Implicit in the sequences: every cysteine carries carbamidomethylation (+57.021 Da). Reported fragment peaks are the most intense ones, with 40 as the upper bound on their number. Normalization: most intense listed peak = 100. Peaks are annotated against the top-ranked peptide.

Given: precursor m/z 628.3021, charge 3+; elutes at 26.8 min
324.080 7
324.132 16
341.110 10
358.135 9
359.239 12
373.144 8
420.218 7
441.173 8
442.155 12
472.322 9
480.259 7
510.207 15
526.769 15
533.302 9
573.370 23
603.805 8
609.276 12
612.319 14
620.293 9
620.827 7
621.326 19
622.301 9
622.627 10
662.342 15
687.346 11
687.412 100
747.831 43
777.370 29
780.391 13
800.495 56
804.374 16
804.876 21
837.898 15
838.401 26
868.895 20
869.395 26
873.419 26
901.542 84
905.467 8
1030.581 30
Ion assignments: 324.132: b3, 480.259: y8++, 510.207: b4, 609.276: b5, 622.301: p-H2O+++, 622.627: p-NH3+++, 687.346: y12++, 747.831: b13++, 780.391: y13++, 804.374: b14++, 804.876: b14++ 13C, 837.898: y14++, 838.401: y14++ 13C, 868.895: b15++, 869.395: b15++ 13C, 873.419: y15++
Proposed peptides:
1) HADWVGEEDRIGELEK - 99%
Modified residues: none | Chemical formula: C81H123N23O29 | Calculated monoisotopic mass: 1881.8857 Da | Mass error: -0.7 ppm | Intensity explained: 36% | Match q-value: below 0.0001 | Neutral mass: 1881.884 Da | Residues the ladder does not order: G6-E8, D9-E13

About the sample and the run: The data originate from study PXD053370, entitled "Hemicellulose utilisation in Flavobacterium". The material is from Flavobacterium sp. F52. The sample: strain: DSM2064 (UW101); material: whole cells; medium: minimal A medium with xyloglucan. Protein cleavage by trypsin. Mass spectrometer: Orbitrap Fusion.